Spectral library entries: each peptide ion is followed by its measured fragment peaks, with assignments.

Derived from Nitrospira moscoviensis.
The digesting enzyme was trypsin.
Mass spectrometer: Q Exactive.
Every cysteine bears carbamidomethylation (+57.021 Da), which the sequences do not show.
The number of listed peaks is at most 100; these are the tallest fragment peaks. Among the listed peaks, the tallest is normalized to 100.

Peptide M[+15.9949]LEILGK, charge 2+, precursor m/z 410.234
57.0706 6
70.0654 30
72.0812 22
72.1394 45
74.0604 68
84.0445 7 Imm-E-18
84.0810 64 Imm-K-17
85.0110 19
86.0965 100 Imm-L/I
92.0165 14
101.0607 5
101.0711 8
102.0551 12 Imm-E
110.0712 10
117.9424 5
120.0801 36
129.1019 57 y1-18
130.0651 6
130.0861 17 y1-17
147.1123 26 y1
158.8688 7
166.1129 13
169.1330 21
175.1183 18
204.1332 40 y2
204.9481 83
209.0454 6
214.7593 5
215.1380 6
222.9583 39
223.6269 9
232.3457 5
233.1307 19 a2
233.1636 8
236.9195 62
243.1339 7
298.8137 5
310.8436 13
317.2162 18 y3
320.8285 19
331.9011 8
338.8031 8
338.8403 20
341.7075 20
354.6736 8
366.1985 6
378.2346 12 prec-64^2
390.1677 8 b3
481.1274 7
559.3452 6 y5
836.1934 9
Reliability: confident

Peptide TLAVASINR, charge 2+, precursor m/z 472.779
69.0704 3
70.0655 20
72.0812 28 Imm-V
72.2669 7
72.2713 10
74.0605 5 a1
84.0448 8
84.0810 15
86.0965 80 Imm-L/I
96.9450 4
101.0712 10
110.0710 46
112.0868 9 Imm-R-17
115.0862 6
120.0809 8
129.1017 23
130.0860 3
136.0754 7
143.1174 6 int(AV-28)
147.1124 4
155.0804 3
155.1165 3
155.7432 3
156.1128 10
157.1084 3 y1-18
157.1329 14 int(LA-28)
158.0918 12 y1-17
159.1135 3
171.1124 4 int(AV)
173.1284 7 int(SI-28)
175.1180 100 y1
181.1081 8
183.1494 3
185.1272 33 int(LA)
187.1430 60 a2
187.1589 4
197.1270 3 b2-18
201.1227 5 int(SI)
209.1025 7
211.1073 4
215.1375 27 b2
228.1694 7
232.1389 3
248.1596 3
255.1443 4
258.1452 4 int(VAS)
271.1746 58
272.1336 3 y2-17
285.0243 3
286.1752 8 b3
288.2014 7
298.2128 7
349.2212 2
384.2612 3
428.2591 4
437.2860 5
455.2975 13
456.9725 3
489.2768 5 y4
515.2916 11
560.3089 17 y5
626.3228 4
643.3481 7
659.3768 10 y6
730.4114 26 y7
734.4298 4
743.4293 3
805.4641 3
829.4402 4
830.4508 5
877.5773 3
Reliability: confident